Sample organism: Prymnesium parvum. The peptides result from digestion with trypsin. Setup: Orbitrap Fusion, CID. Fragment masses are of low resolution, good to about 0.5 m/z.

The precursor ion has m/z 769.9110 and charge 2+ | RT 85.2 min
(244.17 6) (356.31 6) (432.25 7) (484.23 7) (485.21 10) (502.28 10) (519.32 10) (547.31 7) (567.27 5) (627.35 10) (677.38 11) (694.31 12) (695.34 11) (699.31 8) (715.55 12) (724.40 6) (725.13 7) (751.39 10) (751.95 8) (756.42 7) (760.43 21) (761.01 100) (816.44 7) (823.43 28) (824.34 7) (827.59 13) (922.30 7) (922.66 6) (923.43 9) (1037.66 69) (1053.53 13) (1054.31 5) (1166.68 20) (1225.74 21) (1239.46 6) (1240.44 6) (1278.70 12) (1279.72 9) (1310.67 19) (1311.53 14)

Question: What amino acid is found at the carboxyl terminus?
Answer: Lysine, K.

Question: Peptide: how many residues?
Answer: 14 residues in total.

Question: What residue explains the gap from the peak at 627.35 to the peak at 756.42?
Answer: The separation is 129.07, consistent with glutamate (E) at residue mass 129.04.

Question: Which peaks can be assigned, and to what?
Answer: 244.17: y2 +PK | 627.35: y6 | 756.42: y7 +E | 827.59: y8 +A | 1037.66: y10 +PI | 519.32: y10++ | 1166.68: y11 +E | 1279.72: y12 +I | 502.28: b4 | 922.66: y9-H2O | 356.31: b3-NH3 | 484.23: b4-H2O | 485.21: b4-NH3 | 694.31: b6-H2O | 1278.70: b12-NH3 | 761.01: precursor-H2O++

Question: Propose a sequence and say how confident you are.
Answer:
  QMIEPIAEAVNVPK, 0.99